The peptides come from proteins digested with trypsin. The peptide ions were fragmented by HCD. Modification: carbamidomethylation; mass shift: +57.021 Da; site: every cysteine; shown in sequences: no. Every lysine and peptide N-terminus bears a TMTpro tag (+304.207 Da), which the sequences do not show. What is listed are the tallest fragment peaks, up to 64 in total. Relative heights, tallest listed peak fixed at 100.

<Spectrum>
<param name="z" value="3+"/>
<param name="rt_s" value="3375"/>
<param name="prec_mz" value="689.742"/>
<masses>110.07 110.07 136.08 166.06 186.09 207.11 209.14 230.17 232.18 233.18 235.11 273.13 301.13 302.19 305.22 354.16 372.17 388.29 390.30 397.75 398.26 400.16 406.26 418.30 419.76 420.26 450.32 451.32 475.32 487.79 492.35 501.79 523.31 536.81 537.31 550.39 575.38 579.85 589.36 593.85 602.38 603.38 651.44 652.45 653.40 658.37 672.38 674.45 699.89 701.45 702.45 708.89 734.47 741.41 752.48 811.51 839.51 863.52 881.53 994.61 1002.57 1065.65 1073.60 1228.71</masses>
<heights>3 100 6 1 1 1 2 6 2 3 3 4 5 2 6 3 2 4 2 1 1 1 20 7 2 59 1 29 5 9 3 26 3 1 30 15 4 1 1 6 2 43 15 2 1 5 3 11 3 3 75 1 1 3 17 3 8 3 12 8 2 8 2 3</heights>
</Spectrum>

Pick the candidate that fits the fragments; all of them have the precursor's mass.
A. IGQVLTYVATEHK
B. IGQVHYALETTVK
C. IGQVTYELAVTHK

The answer is B.

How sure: very high
Ions assigned: imm. H = 110.07, b4 = 702.45, b5²⁺ = 420.26, b3 = 603.38, b7²⁺ = 537.31, y1 = 451.32, b6²⁺ = 501.79, y4 = 752.48, y3 = 651.44, y2 = 550.39, y5 = 881.53, a4 = 674.45, b5 = 839.51, y7 = 1065.65, y6 = 994.61, b1 = 418.30, cleaved tag = 305.22, imm. Y = 136.08, b8²⁺ = 593.85, b9²⁺ = 658.37, internal-HY = 301.13, b2 = 475.32, a3 = 575.38, internal-HY-CO = 273.13, y5-H2O = 863.52, y8 = 1228.71, a5 = 811.51, b10-H2O²⁺ = 699.89, internal-YA = 235.11, internal-HYA = 372.17, b6 = 1002.57, a1 = 390.30, b7 = 1073.60, internal-GQ = 186.09, b10²⁺ = 708.89, y4-H2O = 734.47, internal-YA-CO = 207.11